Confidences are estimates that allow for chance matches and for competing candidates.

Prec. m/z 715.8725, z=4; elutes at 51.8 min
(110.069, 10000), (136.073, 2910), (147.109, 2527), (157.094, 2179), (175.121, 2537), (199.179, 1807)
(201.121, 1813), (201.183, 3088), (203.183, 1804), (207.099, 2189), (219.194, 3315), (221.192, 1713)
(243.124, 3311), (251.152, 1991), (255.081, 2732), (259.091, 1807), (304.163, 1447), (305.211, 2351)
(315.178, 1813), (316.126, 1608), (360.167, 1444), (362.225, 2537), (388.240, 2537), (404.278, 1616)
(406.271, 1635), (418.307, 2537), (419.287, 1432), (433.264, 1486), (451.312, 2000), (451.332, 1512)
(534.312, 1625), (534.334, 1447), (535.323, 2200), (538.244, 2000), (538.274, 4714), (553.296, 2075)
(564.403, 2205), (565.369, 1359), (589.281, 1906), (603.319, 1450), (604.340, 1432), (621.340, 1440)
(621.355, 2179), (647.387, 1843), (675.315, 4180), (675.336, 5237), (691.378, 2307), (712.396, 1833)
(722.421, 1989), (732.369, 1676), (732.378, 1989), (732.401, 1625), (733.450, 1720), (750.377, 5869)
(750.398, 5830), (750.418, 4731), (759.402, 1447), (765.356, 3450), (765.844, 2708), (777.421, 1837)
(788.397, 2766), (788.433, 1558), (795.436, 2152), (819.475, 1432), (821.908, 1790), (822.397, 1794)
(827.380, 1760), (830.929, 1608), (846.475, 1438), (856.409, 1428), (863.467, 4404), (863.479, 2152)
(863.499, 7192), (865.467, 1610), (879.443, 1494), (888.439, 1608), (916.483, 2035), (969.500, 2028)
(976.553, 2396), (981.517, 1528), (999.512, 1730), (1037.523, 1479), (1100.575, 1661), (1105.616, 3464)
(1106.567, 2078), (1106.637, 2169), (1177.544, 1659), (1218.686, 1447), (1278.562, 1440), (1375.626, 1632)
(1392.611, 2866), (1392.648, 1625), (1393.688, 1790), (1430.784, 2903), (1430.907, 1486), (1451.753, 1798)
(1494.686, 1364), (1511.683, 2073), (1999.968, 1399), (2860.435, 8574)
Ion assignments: 110.069 imm H; 175.121 y1; 304.163 y2; 534.312 b2; 538.274 y4; 589.281 y9++; 621.355 b3; 675.315 y5; 732.378 b4-H2O; 750.398 b4; 765.356 y12++; 788.397 y6; 821.908 y13++; 863.479 b5; 916.483 y7; 976.553 b6; 999.512 y16++; 1105.616 b7; 1177.544 y9; 1218.686 b8; 1375.626 y11-NH3; 1392.648 y11; 1511.683 y12-H2O
Interpretation: [iTRAQ8plex]-TQSEIIEILHNTC[Carbamidomethyl]TQLHSFER
Posterior probability: 0.99
Molecular formula: C116[13C]7H198N35[15N]O40S
Error: +4.1 ppm
Explained intensity: 27%
Measured neutral mass: 2859.461 Da

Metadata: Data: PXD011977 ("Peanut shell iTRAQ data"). Organism: Arachis hypogaea. Conditions of this sample: run type: fraction series; material: shell; extract: high-pH reversed-phase peptide fraction; itraq channels: mixed treatment conditions. The proteins were cleaved with trypsin. Note that the instrument was TripleTOF 5600.